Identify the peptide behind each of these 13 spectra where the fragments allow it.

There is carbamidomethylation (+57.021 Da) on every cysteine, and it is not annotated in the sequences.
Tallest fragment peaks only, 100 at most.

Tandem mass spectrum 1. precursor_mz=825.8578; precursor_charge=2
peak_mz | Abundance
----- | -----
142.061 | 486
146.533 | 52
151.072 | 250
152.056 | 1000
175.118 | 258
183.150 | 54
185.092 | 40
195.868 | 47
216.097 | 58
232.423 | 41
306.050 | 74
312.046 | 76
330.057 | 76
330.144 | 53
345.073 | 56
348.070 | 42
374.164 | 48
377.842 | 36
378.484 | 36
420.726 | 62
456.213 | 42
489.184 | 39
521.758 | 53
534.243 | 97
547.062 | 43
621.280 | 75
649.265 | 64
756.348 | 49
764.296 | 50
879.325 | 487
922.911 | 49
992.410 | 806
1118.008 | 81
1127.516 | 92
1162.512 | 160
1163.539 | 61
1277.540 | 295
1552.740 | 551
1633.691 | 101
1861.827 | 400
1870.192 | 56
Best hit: SANTDGLLDDDCQAR (prob. 0.99)
PTMs: only the fixed ones; Explained intensity: 35%; Stretches of unproven order: S1-T4, G6-L7, C12-A14
Assigned peaks: 175.118 (y1+), 374.164 (b4+), 489.184 (b5+), 534.243 (y4+), 649.265 (y5+), 764.296 (y6+), 879.325 (y7+), 992.410 (y8+), 1162.512 (y10+), 1277.540 (y11+)

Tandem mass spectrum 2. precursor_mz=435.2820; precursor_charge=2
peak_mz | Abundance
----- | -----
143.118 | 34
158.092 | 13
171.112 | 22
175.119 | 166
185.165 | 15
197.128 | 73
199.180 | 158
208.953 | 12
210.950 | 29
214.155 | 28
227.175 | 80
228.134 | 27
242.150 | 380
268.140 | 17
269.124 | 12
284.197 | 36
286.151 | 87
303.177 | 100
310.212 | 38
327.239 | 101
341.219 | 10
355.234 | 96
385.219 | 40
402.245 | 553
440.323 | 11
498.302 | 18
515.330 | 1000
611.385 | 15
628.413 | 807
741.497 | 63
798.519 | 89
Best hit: AGLLIVQR (prob. 0.99)
PTMs: none; Explained intensity: 95%; Stretches of unproven order: none
Assigned peaks: 143.118 (internal GL-CO), 158.092 (y1-NH3+), 171.112 (internal GL), 175.119 (y1+), 199.180 (internal LL-CO), 214.155 (a3+), 227.175 (internal LL), 228.134 (internal VQ), 242.150 (b3+), 284.197 (internal GLL), 286.151 (y2-NH3+), 303.177 (y2+), 327.239 (a4+), 341.219 (internal IVQ), 355.234 (b4+), 385.219 (y3-NH3+), 402.245 (y3+), 498.302 (y4-NH3+), 515.330 (y4+), 611.385 (y5-NH3+), 628.413 (y5+), 741.497 (y6+), 798.519 (y7+)

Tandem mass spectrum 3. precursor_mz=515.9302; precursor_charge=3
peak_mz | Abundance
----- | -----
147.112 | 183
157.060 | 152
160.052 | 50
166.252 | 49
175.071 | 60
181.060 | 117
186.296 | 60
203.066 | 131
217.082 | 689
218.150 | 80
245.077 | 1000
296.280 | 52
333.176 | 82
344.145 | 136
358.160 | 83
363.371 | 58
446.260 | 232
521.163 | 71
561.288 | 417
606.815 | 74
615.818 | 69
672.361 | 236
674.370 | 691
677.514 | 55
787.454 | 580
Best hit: SDLQRELEELGEK (prob. 0.90)
PTMs: none; Explained intensity: 20%; Stretches of unproven order: S1-D2, Q4-E9, G11-E12
Assigned peaks: 147.112 (y1+), 175.071 (a2+), 203.066 (b2+), 333.176 (y3+), 446.260 (y4+), 606.815 (y10-H2O++), 615.818 (y10++), 672.361 (y11++)

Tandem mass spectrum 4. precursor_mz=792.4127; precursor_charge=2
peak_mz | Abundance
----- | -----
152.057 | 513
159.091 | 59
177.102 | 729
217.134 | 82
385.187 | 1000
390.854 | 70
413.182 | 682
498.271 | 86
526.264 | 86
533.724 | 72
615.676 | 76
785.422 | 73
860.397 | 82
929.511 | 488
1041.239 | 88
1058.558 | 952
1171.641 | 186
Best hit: (pyro)-QPGFIETAQNNILR (prob. 0.60)
Assigned peaks: 385.187 (a4+), 413.182 (b4+), 498.271 (a5+), 526.264 (b5+), 929.511 (y8+), 1058.558 (y9+), 1171.641 (y10+)

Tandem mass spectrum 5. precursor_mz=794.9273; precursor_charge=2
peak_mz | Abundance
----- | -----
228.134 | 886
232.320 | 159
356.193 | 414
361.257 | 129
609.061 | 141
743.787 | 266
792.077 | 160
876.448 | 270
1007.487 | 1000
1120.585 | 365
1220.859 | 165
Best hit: VQQLIMSQTTVGQR (prob. 0.90)
PTMs: none; Explained intensity: 74%; Stretches of unproven order: V1-Q2, S7-R14
Assigned peaks: 228.134 (b2+), 356.193 (b3+), 876.448 (y8+), 1007.487 (y9+), 1120.585 (y10+)

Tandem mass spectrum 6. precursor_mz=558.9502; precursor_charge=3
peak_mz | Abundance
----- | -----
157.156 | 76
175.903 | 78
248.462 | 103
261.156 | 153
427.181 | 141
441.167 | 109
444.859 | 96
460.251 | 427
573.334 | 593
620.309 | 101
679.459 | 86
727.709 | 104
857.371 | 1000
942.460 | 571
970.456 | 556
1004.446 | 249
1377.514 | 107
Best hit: EDSIMELGNILAQNK (prob. 0.60)
Assigned peaks: 261.156 (y2+), 427.181 (b4-H2O+), 460.251 (y4+), 573.334 (y5+), 857.371 (b8-H2O+)

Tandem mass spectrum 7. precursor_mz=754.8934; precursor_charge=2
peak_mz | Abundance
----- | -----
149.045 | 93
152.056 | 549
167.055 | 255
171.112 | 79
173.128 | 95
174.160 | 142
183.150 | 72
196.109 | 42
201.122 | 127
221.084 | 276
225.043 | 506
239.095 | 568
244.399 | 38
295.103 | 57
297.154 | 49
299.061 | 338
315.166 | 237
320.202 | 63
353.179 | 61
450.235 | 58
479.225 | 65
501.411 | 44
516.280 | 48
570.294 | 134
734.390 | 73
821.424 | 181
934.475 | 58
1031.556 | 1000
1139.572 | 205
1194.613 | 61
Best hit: ISNYPLSAALTCAK (prob. 0.90)
PTMs: only the fixed ones; Explained intensity: 35%; Stretches of unproven order: I1-S2, P5-L6, A8-L10, T11-K14
Assigned peaks: 173.128 (a2+), 201.122 (b2+), 297.154 (b3-H2O+), 315.166 (b3+), 479.225 (y4+), 516.280 (y10++), 734.390 (y7+), 821.424 (y8+), 1031.556 (y10+), 1194.613 (y11+)

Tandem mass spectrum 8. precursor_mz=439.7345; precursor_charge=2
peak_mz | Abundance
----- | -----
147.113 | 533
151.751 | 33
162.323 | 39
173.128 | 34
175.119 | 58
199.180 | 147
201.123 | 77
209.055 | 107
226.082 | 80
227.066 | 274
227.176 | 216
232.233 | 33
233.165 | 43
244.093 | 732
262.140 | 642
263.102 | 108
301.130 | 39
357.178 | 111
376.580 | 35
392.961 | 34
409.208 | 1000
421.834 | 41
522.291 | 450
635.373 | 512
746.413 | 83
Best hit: DQLIFDK (prob. 0.99)
PTMs: none; Explained intensity: 89%; Stretches of unproven order: D1-Q2
Assigned peaks: 147.113 (y1+), 199.180 (internal LI-CO), 226.082 (b2-H2O+), 227.066 (b2-NH3+), 227.176 (internal LI), 244.093 (b2+), 262.140 (y2+), 263.102 (internal FD), 357.178 (b3+), 409.208 (y3+), 522.291 (y4+), 635.373 (y5+), 746.413 (y6-NH3+)

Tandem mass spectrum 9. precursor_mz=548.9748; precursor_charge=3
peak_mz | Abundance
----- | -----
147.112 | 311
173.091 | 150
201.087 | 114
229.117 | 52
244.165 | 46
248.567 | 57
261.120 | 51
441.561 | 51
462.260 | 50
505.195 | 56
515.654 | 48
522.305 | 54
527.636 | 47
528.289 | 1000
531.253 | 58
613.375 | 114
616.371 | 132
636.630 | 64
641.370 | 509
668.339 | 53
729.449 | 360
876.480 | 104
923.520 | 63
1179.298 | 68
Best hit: RVQSGIQM(ox)LQEIVK (prob. 0.90)
PTMs: oxidation on M8; Explained intensity: 70%; Stretches of unproven order: R1-G5, Q10-V13
Assigned peaks: 147.112 (y1+), 528.289 (b5+), 613.375 (a6+), 616.371 (y5+), 641.370 (b6+), 729.449 (y6+), 876.480 (y7+)

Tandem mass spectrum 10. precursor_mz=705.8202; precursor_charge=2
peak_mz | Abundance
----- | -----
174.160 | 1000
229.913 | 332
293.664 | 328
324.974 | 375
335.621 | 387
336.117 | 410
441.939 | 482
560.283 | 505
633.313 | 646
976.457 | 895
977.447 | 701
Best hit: DGYVDEVCLGQR (prob. 0.90)
PTMs: only the fixed ones; Explained intensity: 32%; Stretches of unproven order: D1-Y3, D5-V7, C8-R12
Assigned peaks: 336.117 (b3+), 633.313 (y5+), 976.457 (y8+)

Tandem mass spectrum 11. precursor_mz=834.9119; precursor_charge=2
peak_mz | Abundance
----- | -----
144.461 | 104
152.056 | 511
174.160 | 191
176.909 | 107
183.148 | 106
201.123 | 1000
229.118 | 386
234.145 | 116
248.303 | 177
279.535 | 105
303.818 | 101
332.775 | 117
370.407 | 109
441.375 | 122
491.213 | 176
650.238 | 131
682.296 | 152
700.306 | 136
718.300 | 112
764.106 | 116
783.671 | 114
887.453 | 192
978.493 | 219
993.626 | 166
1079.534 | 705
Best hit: DIFDVTNMDLTAVSK (prob. 0.90)
PTMs: none; Explained intensity: 48%; Stretches of unproven order: D1-I2, F3-D4, N7-V13, S14-K15
Assigned peaks: 201.123 (a2+), 229.118 (b2+), 234.145 (y2+), 491.213 (b4+), 978.493 (y9+), 1079.534 (y10+)

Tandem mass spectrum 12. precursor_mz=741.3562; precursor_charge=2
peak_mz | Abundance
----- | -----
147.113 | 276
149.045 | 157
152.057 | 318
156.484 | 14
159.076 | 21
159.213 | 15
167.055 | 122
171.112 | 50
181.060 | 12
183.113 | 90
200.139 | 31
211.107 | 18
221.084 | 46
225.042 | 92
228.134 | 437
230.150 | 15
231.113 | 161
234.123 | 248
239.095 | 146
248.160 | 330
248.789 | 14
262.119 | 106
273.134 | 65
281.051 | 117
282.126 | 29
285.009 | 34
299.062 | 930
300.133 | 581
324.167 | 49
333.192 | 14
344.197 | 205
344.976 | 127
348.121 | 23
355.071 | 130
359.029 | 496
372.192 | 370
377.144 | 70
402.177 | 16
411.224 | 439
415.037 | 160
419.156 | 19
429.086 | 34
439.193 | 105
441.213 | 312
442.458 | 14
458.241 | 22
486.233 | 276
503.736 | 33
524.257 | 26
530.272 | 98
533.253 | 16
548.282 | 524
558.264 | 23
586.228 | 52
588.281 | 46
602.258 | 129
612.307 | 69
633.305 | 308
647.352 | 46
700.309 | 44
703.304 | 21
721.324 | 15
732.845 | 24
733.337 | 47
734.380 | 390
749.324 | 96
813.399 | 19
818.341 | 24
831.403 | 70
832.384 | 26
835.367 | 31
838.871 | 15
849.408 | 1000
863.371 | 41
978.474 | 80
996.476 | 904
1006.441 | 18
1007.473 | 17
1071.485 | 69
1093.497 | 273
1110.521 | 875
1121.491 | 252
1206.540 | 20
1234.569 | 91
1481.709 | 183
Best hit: (pyro)-QFINFDSVHYTK (prob. 0.99)
PTMs: cyclisation to pyroglutamate on the N-terminus; Explained intensity: 61%; Stretches of unproven order: Q1-F2
Assigned peaks: 147.113 (y1+), 200.139 (internal IN-CO), 228.134 (internal IN), 230.150 (y2-H2O+), 231.113 (a2+), 234.123 (internal NF-CO), 248.160 (y2+), 262.119 (internal NF), 324.167 (internal SVH), 344.197 (a3+), 372.192 (b3+), 377.144 (internal NFD), 402.177 (internal HYT), 411.224 (y3+), 439.193 (internal DSVH), 458.241 (a4+), 486.233 (b4+), 530.272 (y4-H2O+), 548.282 (y4+), 612.307 (y10++), 633.305 (b5+), 647.352 (y5+), 732.845 (precursor-NH3++), 734.380 (y6+), 818.341 (b7-NH3+), 831.403 (y7-H2O+), 832.384 (y7-NH3+), 835.367 (b7+), 849.408 (y7+), 978.474 (y8-H2O+), 996.476 (y8+), 1071.485 (b9+), 1093.497 (y9-NH3+), 1110.521 (y9+), 1481.709 (precursor+)

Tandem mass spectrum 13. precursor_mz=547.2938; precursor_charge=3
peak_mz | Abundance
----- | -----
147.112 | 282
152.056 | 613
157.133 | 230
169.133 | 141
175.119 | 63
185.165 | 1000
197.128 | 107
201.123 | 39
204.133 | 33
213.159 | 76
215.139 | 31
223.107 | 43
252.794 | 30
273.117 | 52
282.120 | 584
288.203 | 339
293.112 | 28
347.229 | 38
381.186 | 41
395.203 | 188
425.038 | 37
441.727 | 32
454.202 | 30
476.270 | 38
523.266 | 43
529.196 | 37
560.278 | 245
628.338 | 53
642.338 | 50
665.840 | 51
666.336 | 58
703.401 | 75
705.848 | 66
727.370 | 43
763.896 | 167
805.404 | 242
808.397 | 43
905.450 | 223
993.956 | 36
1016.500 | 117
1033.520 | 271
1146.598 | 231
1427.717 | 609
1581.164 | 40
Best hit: LVSGHIQSDNLESLK (prob. 0.99)
PTMs: none; Explained intensity: 60%; Stretches of unproven order: S3-G4, S8-D9, N10-L11, S13-L14
Assigned peaks: 147.112 (y1+), 185.165 (a2+), 201.123 (internal SL), 213.159 (b2+), 282.120 (internal SGH), 347.229 (y3+), 381.186 (internal VSGH), 395.203 (internal SGHI), 476.270 (y4+), 642.338 (y11++), 703.401 (y6+), 705.848 (y13-NH3++), 763.896 (y14++), 905.450 (y8+), 1016.500 (y9-NH3+), 1033.520 (y9+), 1146.598 (y10+), 1427.717 (y13+)

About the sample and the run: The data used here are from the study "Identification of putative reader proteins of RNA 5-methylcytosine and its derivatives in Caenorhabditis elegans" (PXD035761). Material from Caenorhabditis elegans was analysed. Proteolysis was carried out with trypsin. Instrument: Q Exactive. Multiply charged fragments may be listed at their singly charged m/z, since the data were charge-deconvoluted.